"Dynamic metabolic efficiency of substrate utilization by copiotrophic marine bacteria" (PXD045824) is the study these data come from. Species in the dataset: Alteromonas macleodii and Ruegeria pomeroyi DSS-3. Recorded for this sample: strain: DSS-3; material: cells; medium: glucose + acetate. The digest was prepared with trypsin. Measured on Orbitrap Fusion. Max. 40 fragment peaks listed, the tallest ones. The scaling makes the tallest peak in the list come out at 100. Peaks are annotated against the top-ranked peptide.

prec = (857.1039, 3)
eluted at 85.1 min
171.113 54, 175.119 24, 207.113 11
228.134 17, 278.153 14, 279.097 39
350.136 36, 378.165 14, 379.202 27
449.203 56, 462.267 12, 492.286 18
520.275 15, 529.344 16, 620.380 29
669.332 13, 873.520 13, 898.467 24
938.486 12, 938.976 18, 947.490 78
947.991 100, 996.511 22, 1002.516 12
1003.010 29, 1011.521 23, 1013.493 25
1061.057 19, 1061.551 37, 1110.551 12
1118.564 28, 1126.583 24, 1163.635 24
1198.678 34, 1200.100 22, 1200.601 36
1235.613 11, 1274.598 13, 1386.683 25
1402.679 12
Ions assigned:
m/z 171.113: b(2)
m/z 228.134: int VQ
m/z 278.153: y(2)
m/z 279.097: int YD
m/z 350.136: int AYD
m/z 378.165: int YDV
m/z 379.202: y(3)
m/z 449.203: b(4)
m/z 492.286: y(4)
m/z 520.275: int YDKL
m/z 620.380: y(5)
m/z 669.332: int PTREGQ
m/z 898.467: y(7)
m/z 938.486: y(16)-H2O++
m/z 938.976: y(16)-NH3++
m/z 947.490: y(16)++
m/z 947.991: y(16)++ isotope
m/z 1002.516: y(17)-H2O++
m/z 1003.010: y(17)-NH3++
m/z 1011.521: y(17)++
m/z 1013.493: y(8)
m/z 1061.057: y(18)++
m/z 1061.551: y(18)++ isotope
m/z 1118.564: y(19)++
m/z 1126.583: y(9)
m/z 1200.100: y(20)++
m/z 1200.601: y(20)++ isotope
m/z 1235.613: y(21)++
Peptide call: VAYDVQPTREGQVLDYDKLTMK (99%)
Modifications: none; Elemental formula: C113H181N29O37S; Theoretical neutral mass: 2568.2894 Da; Precursor error: +0.2 ppm; Intensity explained: 79%; Bonds covered: 13 of 21; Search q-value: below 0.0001; Protein match: DNA-directed RNA polymerase subunit alpha (rpoA, Q5LW32); Species: Ruegeria pomeroyi; Neutral mass: 2568.290 Da